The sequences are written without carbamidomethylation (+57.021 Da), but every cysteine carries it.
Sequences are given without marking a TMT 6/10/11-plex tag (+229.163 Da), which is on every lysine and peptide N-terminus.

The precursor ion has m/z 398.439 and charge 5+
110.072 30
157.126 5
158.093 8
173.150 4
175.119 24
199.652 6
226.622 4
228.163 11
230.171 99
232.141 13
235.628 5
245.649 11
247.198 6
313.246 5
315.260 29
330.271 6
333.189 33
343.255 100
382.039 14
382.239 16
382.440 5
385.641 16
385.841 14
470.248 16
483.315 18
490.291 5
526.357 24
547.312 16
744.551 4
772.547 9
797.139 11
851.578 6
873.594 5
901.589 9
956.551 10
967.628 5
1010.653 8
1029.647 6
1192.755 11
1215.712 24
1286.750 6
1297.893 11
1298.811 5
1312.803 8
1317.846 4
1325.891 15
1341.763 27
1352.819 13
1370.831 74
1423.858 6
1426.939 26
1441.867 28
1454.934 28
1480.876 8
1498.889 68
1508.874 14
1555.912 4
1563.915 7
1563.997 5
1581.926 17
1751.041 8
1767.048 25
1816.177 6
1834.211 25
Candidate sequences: {"LM(ox)GAGKKEHTGR": "99%"}
Theoretical neutral mass: 1987.1605 Da | Observed mass: 1987.159 Da | Order not shown by the fragments: G5-K6, K7-E8
Assigned peaks: 175.119 y1+ | 232.141 y2+ | 333.189 y3+ | 470.248 y4+ | 235.628 y4++ | 956.551 y6+ | 1370.831 y8+ | 1441.867 y9+ | 1498.889 y10+ | 343.255 b1+ | 490.291 b2+ | 547.312 b3+ | 158.093 y1-NH3+ | 226.622 y4-H2O++ | 1352.819 y8-H2O+ | 1423.858 y9-H2O+ | 1480.876 y10-H2O+ | 1581.926 y11-CH4SO+ | 483.315 b3-CH4SO+ | 1325.891 b7-CH4SO+ | 1454.934 b8-CH4SO+ | 315.260 a1+ | 385.641 precursor-CH4SO^5 | 772.547 int(GKK) | 901.589 int(GKKE) | 110.072 imm. H | 230.171 cleaved tag | 385.841 precursor-CH4SO^5 isotope

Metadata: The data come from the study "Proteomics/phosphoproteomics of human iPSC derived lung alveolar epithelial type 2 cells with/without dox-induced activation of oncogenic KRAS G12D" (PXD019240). Organism(s): Homo sapiens. Sample details: strain: iPSC line with NKX2-1 GFP and SFTPC tdTomato reporters; material: iPSC-derived alveolar epithelial type 2 cells; genotype: doxycycline-inducible KRAS G12D in AAVS1; extract: whole proteome; tmt mix: doxycycline vs vehicle. The peptides come from proteins digested with trypsin. Spectra were acquired on Q Exactive HF-X. Multiply charged fragments may be listed at their singly charged m/z, since the data were charge-deconvoluted.